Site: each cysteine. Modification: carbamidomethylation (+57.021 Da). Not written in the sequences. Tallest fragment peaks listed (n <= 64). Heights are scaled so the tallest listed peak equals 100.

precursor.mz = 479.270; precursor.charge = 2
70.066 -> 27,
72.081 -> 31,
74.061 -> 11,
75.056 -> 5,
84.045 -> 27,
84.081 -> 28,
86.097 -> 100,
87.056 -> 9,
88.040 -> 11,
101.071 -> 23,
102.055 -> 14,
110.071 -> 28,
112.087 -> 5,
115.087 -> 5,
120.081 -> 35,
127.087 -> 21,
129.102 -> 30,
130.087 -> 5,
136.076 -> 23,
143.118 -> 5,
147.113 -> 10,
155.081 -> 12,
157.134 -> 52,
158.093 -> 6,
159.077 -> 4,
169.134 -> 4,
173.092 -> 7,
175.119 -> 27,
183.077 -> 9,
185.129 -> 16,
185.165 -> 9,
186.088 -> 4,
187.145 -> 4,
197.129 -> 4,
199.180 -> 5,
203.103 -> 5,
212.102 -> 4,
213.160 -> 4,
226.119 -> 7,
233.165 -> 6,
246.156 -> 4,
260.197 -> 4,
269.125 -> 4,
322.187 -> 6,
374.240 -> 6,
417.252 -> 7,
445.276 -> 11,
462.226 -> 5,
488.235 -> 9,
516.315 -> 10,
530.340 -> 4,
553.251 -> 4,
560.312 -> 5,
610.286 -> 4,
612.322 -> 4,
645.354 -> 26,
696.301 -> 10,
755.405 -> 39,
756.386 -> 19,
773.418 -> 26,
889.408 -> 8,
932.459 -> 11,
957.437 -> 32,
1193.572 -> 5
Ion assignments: 147.113: y1, 260.197: y2, 374.240: y3, 445.276: y4, 516.315: y5, 645.354: y6, 773.418: y7, 185.129: b2, 129.102: y1-H2O, 130.087: y1-NH3, 755.405: y7-H2O, 756.386: y7-NH3, 157.134: a2, 84.045: imm(E-H2O), 84.081: imm(K-NH3), 86.097: imm(L/I), 87.056: imm(N), 101.071: imm(Q), 102.055: imm(E)
Top candidate: ALQEAANLK
Chance of being right: 0.99
Chemical formula: C41H72N12O14 | Share of listed intensity explained: 50% | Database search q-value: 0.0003 | From protein: Dipeptide-binding protein (PA4500, Q9HVS1) | Position in protein: 273-281 | Species: Pseudomonas aeruginosa | Neutral mass: 956.525 Da | Stretches of unproven order: A1-L2

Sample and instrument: Sample source (organism): Pseudomonas aeruginosa BWHPSA046. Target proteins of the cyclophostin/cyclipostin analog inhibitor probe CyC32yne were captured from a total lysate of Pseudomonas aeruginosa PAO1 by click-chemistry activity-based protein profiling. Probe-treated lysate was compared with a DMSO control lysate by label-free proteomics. Proteins were digested with trypsin. These spectra were measured on Q Exactive Plus. Fragments with a clear isotope pattern were recalculated as singly charged ions.